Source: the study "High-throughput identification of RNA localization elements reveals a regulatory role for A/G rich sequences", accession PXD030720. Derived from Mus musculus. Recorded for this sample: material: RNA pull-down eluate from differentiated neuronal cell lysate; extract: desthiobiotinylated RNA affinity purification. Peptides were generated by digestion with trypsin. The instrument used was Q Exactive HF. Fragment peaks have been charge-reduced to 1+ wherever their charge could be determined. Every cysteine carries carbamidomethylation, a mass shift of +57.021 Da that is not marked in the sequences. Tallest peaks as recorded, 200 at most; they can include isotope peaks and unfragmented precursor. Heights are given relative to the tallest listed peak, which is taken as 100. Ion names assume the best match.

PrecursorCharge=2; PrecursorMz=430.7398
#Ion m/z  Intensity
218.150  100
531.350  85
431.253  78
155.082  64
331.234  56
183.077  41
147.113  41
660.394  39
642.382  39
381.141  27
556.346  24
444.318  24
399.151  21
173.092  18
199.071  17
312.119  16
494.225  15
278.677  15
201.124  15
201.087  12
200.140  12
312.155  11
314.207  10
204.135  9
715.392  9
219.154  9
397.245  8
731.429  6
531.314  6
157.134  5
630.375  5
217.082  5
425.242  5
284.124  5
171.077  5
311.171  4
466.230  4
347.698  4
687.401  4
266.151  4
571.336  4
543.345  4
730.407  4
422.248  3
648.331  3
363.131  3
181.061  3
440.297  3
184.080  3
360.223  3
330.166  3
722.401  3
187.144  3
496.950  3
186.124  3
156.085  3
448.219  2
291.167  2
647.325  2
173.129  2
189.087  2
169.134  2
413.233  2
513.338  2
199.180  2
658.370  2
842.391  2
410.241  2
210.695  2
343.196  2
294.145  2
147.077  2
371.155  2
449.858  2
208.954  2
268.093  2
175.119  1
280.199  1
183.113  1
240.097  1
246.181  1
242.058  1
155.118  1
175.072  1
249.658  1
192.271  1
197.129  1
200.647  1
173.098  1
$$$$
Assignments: 147.113 = y(1); 173.092 = a(2); 183.077 = b(2)-H2O; 184.080 = b(2)-H2O isotope; 189.087 = int ES-CO; 199.071 = int ES-H2O; 200.140 = y(2)-H2O; 201.087 = b(2); 201.124 = y(2)-NH3; 217.082 = int ES; 218.150 = y(2); 219.154 = y(2) isotope; 312.119 = b(3)-H2O; 312.155 = int ESL-H2O; 314.207 = y(3)-NH3; 330.166 = int ESL; 331.234 = y(3); 399.151 = b(4)-H2O; 444.318 = y(4); 513.338 = y(5)-H2O; 531.350 = y(5); 642.382 = y(6)-H2O; 660.394 = y(6); 731.429 = y(7)
Plausible peptides:
* EAESLIAK | confident
Modifications: none
Molecular formula: C37H65N9O14
Theoretical neutral mass: 859.4651 Da
Cleavages seen: 7 of 7
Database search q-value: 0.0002
Source protein: T-complex protein 1 subunit beta (Cct2, P80314)
Protein's organism: Mus musculus
Observed mass: 859.465 Da
Order not shown by the fragments: none